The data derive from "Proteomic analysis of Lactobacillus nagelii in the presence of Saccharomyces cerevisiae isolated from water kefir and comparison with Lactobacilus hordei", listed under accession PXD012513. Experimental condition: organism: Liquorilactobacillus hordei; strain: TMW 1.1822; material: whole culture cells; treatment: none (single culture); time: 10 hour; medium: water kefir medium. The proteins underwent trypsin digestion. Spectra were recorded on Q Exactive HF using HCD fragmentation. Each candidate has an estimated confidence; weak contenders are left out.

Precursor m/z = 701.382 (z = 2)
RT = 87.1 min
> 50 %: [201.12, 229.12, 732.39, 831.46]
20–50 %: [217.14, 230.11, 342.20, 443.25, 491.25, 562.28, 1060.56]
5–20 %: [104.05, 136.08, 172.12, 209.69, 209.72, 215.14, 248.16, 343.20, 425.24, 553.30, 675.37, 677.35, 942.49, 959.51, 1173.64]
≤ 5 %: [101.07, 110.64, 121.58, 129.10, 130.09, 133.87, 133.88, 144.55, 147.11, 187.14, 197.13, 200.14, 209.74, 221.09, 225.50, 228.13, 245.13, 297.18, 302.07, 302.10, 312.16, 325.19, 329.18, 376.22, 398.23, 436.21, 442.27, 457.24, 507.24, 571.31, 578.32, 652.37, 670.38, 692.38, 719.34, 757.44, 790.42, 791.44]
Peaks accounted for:
* 147.11 = y1 +K
* 248.16 = y2 +T
* 376.22 = y3 +Q
* 491.25 = y4 +D
* 562.28 = y5 +A
* 675.37 = y6 +L
* 732.39 = y7 +G
* 831.46 = y8 +V
* 959.51 = y9 +Q
* 1060.56 = y10 +T
* 1173.64 = y11 +L
* 229.12 = b2 +DL
* 342.20 = b3 +L
* 443.25 = b4 +T
* 571.31 = b5 +Q
* 670.38 = b6 +V
* 129.10 = y1-H2O
* 130.09 = y1-NH3
* 329.18 = y6-H2O++
* 942.49 = y9-NH3
* 578.32 = y11-H2O++
* 425.24 = b4-H2O
* 553.30 = b5-H2O
* 652.37 = b6-H2O
* 201.12 = a2
* 692.38 = p-H2O++
* 187.14 = int. LT-CO
* 197.13 = int. LT-H2O
* 200.14 = int. QV-CO
* 215.14 = int. LT
* 228.13 = int. QV
* 230.11 = int. TQ
* 325.19 = int. LTQ-H2O
* 343.20 = int. LTQ
* 442.27 = int. LTQV
* 101.07 = imm. Q
Match: DLLTQVGLADQTK [very high, 99%]
Theoretical neutral mass: 1400.7511 Da | Bond coverage: 11 of 12 | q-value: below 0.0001 | Source protein: ABC transporter ATP-binding protein (BSQ49_00855, A0A3S6QRM8) | Precursor neutral mass: 1400.749 Da